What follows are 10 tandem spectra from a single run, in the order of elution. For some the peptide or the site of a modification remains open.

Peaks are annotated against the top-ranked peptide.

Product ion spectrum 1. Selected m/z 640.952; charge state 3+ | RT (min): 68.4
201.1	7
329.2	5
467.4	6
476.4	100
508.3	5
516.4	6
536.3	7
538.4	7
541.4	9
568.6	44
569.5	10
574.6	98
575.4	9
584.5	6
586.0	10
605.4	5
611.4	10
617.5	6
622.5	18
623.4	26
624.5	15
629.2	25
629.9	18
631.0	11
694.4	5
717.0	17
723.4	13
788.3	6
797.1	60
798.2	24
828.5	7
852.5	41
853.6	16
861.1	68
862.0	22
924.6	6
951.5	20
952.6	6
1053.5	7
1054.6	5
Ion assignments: y15^3 at 574.6 | y15^2 at 861.1 | y14^2 at 797.1 | y13^2 at 717.0 | y7-H2O at 723.4 | y16-H2O^3 at 611.4 | y5 at 541.4 | y8 at 828.5 | b9-H2O^2 at 538.4 | b2 at 201.1 | y16^3 at 617.5 | b3 at 329.2
Peptide: AEQC[Carbamidomethyl]C[Propionamide]EETASSISLHGK - 0.35
Precursor neutral mass: 1919.834 Da

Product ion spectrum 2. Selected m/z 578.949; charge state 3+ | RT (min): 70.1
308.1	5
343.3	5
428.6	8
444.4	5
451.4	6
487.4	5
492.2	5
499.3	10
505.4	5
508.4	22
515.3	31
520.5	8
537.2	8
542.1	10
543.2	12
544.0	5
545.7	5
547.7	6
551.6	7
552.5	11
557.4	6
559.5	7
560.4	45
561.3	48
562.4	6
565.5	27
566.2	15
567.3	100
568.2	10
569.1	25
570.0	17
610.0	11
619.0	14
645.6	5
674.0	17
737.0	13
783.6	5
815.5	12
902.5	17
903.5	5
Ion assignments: y13-H2O^2 at 674.0 | y11^2 at 619.0 | y11-H2O^2 at 610.0 | b6 at 499.3 | b10-H2O^2 at 492.2 | y5 at 505.4 | a4 at 343.3
Peptide: LGSLGAAC[Propionamide]EQTQTEGAK - 0.35
Precursor neutral mass: 1733.825 Da

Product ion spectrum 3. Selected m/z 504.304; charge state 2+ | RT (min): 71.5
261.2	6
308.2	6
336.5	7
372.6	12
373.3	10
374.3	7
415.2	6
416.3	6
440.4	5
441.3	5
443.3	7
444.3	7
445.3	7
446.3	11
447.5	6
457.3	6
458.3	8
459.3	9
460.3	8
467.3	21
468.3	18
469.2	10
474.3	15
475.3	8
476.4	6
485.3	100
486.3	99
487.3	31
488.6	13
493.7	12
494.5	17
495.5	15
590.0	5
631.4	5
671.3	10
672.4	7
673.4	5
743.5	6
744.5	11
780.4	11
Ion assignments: b4-NH3 or y4-H2O at 485.3 | a4 at 474.3 | parent-H2O^2 at 493.7 | y6 at 744.5 | b2 at 261.2
Peptide: M[Oxidation]LIKENIK at M+3 - 0.35
Precursor neutral mass: 1006.593 Da (M+3 peak)

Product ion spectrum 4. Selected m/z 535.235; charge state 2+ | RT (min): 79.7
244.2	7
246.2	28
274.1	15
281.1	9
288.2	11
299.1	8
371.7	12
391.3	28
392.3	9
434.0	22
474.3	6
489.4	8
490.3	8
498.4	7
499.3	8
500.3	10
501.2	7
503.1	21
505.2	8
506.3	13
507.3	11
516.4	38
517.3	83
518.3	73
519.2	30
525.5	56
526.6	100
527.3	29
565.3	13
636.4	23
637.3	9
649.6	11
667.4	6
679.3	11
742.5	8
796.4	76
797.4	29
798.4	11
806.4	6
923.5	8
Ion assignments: parent-H2O^2 at 526.6 | y6 at 796.4 | y6 M+1 at 797.4 | a2 at 246.2 | y3 at 391.3 | y5 at 636.4 | b2 at 274.1 | y4 at 565.3 | b5 at 679.3 | y5 M+1 at 637.3 | y3 M+1 at 392.3 | b4 at 505.2 | b7 at 923.5
Peptide: C[Carbamidomethyl]LC[Carbamidomethyl]AC[Propionamide]PFK - 0.90
PTMs: carbamidomethylation on C1, carbamidomethylation on C3 and propionamide on C5; Explained intensity: 41%; Bonds covered: 5 of 7; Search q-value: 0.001; Organism: Homo sapiens; Precursor neutral mass: 1068.455 Da

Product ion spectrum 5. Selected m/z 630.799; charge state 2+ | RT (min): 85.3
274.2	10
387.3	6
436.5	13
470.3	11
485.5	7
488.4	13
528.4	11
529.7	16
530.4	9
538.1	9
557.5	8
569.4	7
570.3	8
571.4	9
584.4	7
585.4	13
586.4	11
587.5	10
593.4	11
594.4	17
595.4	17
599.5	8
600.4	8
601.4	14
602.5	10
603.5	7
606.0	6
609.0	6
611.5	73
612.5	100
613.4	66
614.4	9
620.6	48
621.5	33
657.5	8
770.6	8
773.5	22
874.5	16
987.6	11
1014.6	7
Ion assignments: y6 at 773.5 | y7 at 874.5 | b4 at 488.4 | b5 at 585.4 | y8 at 987.6 | b4-H2O at 470.3 | b2 at 274.2 | y8-H2O^2 at 485.5
Peptide: SWITPC[Propionamide]PEEK - 0.70
Precursor neutral mass: 1259.583 Da

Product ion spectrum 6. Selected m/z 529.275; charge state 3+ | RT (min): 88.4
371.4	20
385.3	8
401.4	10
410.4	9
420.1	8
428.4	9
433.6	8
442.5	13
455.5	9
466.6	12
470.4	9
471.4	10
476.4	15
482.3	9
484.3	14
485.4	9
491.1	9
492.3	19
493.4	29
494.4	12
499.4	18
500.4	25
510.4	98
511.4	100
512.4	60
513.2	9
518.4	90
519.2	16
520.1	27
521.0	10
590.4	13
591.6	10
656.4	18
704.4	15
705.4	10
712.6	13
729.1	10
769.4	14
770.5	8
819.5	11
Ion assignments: no ion series assigned
Peptide: none found
Precursor neutral mass: 1584.803 Da

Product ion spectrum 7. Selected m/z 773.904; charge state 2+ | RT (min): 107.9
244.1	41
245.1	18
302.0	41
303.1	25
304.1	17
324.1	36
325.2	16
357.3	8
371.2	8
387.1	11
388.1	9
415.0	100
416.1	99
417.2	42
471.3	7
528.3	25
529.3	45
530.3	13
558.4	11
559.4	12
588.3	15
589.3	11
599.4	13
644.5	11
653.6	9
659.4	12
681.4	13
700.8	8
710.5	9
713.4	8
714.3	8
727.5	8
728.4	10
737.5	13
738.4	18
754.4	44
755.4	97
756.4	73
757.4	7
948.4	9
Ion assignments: y5 at 599.4 | y6-NH3 at 710.5 | y10^2 at 653.6 | b7 at 948.4 | b3 at 371.2 | y6 at 727.5
Peptide: LKEC[Carbamidomethyl]C[Carbamidomethyl]EKPLLEK - 0.40
Precursor neutral mass: 1545.793 Da

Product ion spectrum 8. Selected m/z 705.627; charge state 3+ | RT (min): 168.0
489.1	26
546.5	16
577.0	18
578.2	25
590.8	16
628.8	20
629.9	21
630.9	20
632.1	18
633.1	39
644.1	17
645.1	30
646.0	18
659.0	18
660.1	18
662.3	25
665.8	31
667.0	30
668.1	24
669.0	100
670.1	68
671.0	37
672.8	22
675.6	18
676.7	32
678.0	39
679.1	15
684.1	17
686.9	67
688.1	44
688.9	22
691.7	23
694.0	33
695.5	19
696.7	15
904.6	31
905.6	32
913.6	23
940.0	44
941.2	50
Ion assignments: y11^2 at 633.1 | y12^2 at 676.7 | b4 at 489.1
Peptide: MEIDDGTSAWGDPSNYNNK at M+1 - 0.15; else MEIDDGTSAWGDPSN[Deamidated]YNNK - 0.10; else MEIDDGTSAWGDPSNYN[Deamidated]NK - 0.05; else MEIDDGTSAWGDPSNYNN[Deamidated]K - 0.05
The extra dalton could be deamidation or an isotope peak.
Precursor neutral mass: 2113.859 Da (M+1 peak)

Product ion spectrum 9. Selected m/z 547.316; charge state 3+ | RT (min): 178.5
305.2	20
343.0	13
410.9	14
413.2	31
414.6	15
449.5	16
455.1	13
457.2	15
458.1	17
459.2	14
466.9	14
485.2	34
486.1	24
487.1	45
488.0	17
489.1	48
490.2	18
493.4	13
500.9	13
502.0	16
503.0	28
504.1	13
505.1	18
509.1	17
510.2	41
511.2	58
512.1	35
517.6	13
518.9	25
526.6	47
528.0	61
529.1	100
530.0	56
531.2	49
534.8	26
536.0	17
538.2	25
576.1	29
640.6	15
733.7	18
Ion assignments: no ion series assigned
Peptide: none found
Precursor neutral mass: 1638.926 Da

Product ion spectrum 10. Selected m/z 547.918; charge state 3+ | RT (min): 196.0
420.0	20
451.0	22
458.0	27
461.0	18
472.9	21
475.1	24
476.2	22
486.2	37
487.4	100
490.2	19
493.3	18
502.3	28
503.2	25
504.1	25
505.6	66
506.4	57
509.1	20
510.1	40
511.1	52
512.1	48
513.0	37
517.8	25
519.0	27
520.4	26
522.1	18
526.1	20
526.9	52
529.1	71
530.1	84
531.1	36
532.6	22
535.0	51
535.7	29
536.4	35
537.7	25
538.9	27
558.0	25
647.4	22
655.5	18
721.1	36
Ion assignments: no ion series assigned
Peptide: no reliable match
Precursor neutral mass: 1640.732 Da

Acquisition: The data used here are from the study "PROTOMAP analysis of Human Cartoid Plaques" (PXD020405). Source organism: Homo sapiens. Conditions of this sample: material: carotid atherosclerotic plaque tissue; clinical group: carotid atherosclerosis; method: SDS-PAGE in-gel tryptic digest, label-free LC-MS/MS; fraction: gel band 8. Proteins were subjected to digestion with trypsin. Fragmentation: CID. Expect fragment mass errors of up to 0.5 m/z.